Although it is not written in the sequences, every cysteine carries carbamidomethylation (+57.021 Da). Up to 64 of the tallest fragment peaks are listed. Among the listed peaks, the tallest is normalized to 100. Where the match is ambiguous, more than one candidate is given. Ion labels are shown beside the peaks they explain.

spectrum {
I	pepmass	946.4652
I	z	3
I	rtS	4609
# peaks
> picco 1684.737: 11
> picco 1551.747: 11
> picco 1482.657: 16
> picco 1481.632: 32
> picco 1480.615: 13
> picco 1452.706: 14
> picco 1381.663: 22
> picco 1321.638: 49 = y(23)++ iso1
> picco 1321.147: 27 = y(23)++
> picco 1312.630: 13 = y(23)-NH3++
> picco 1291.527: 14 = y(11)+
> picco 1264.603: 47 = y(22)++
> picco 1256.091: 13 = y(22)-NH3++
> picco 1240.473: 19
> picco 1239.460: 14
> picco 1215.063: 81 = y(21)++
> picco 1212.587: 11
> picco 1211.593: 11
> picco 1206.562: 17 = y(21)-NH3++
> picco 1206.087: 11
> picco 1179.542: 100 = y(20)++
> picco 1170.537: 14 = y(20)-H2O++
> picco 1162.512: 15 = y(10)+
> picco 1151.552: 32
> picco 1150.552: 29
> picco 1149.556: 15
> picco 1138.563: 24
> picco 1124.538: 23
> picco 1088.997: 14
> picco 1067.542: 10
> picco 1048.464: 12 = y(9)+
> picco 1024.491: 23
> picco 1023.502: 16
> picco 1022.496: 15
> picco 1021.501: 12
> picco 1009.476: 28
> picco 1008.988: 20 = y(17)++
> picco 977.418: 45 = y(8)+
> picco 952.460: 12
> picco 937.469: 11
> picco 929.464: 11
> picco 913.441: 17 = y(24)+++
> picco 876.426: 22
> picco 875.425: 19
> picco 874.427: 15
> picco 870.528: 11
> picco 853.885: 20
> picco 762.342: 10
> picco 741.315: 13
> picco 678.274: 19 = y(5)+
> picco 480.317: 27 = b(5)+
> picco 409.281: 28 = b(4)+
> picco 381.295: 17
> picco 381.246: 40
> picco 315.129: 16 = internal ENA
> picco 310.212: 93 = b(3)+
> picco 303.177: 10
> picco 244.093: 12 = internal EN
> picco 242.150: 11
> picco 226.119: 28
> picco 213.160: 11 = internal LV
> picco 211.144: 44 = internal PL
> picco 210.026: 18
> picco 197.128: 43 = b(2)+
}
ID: VPLVAPEDLRDDIIENAPTTHTEEY, 90%
Monoisotopic mass: 2836.3767 Da
Error: -1.0 ppm
Share of listed intensity explained: 53%
From protein: Protein arginine N-methyltransferase 5 (PRMT5, O14744)
Position in protein: 155-179
Measured neutral mass: 2836.374 Da
Stretches of unproven order: P6-D8, L9-I14, P18-T20, H21-Y25

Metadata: The sample derives from Homo sapiens. Experimental condition: material: lung tissue; clinical group: lung adenocarcinoma tumor; method: nanoLC-MS/MS, Q Exactive Plus, data-dependent, label-free. Frag. method: HCD.